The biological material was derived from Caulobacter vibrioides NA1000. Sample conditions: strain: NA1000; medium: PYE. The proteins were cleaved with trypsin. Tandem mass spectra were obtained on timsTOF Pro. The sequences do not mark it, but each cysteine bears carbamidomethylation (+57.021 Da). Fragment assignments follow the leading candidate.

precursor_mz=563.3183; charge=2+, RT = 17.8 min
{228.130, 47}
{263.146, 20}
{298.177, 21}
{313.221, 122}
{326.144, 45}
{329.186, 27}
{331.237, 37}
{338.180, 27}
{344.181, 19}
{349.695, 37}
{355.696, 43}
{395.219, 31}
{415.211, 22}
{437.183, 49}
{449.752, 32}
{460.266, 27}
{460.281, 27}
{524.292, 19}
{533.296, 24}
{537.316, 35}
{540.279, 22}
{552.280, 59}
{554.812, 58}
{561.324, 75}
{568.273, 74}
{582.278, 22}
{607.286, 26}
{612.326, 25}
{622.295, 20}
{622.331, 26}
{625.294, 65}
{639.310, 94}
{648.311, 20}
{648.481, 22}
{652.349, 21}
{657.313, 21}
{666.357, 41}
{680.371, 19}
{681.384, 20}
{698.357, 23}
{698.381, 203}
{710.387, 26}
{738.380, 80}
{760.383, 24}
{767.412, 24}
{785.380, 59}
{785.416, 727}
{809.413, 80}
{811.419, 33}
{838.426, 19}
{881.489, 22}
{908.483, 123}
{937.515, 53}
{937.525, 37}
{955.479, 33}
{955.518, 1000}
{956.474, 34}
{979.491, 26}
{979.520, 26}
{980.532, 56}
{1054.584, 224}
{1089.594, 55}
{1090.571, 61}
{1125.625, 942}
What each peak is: 228.130 b3, 313.221 y3-H2O, 326.144 internal-SHT, 331.237 y3, 338.180 internal-ISH, 344.181 internal-TEL, 349.695 y6++, 449.752 y8++, 460.281 y4, 561.324 y5, 666.357 b7, 680.371 y6-H2O, 698.381 y6, 767.412 y7-H2O, 785.416 y7, 908.483 b9, 937.515 y9-H2O, 955.518 y9, 979.520 b10, 1054.584 y10, 1125.625 precursor
Ranking:
1. AVGISHTELAK - 0.99
PTMs: none
Monoisotopic mass: 1124.6190 Da
Precursor mass error: +2.7 ppm
Backbone bonds with an ion: 10 of 10
Protein: Short-chain acyl-CoA hydrolase (CCNA_03342, A0A0H3CC32)
Organism: Caulobacter vibrioides
Neutral mass: 1124.622 Da
Residues the ladder does not order: none